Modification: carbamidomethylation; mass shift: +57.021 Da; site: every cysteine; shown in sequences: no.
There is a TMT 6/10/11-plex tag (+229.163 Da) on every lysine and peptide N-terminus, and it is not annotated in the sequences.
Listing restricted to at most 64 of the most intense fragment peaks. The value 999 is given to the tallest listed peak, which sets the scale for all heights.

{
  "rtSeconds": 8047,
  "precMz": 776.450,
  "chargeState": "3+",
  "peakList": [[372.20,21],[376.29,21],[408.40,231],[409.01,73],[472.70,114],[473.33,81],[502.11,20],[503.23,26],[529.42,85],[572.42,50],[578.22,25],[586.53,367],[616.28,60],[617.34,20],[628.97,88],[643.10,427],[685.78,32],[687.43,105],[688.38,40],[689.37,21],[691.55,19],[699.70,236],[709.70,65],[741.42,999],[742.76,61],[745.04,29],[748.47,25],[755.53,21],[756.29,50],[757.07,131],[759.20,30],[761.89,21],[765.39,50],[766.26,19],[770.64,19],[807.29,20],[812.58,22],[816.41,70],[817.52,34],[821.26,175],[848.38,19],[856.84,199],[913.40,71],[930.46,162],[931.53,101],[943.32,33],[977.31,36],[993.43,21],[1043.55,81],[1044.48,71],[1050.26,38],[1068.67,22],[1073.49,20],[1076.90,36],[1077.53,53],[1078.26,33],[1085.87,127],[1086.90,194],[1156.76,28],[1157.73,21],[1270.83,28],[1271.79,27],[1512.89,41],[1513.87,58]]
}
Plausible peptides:
1. LKDEINLLNEAIQAER	very high
Matched intensity: 50%
Bond coverage: 11 of 15
Protein's organism: Paratrimastix pyriformis
Measured neutral mass: 2326.328 Da
Annotation: 408.40: b_3++, 472.70: b_4++, 503.23: y_4+, 529.42: b_5++, 586.53: b_6++, 616.28: y_5+, 617.34: y_5+ 13C, 643.10: b_7++, 687.43: y_6+, 688.38: y_6+ 13C, 699.70: b_8++, 757.07: y_13++, 816.41: y_7+, 817.52: y_7+ 13C, 821.26: b_10++, 856.84: b_11++, 930.46: y_8+, 931.53: y_8+ 13C, 977.31: b_13++, 1043.55: y_9+, 1156.76: y_10+, 1157.73: y_10+ 13C, 1512.89: y_13+

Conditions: The biological material was derived from Paratrimastix pyriformis. Conditions of this sample: material: cells; tmt channels: differential centrifugation subcellular fractions (LOPIT). Peptides were generated by digestion with trypsin. Run on Orbitrap Fusion, fragmented with CID. Fragment masses are of low resolution, good to about 0.5 m/z.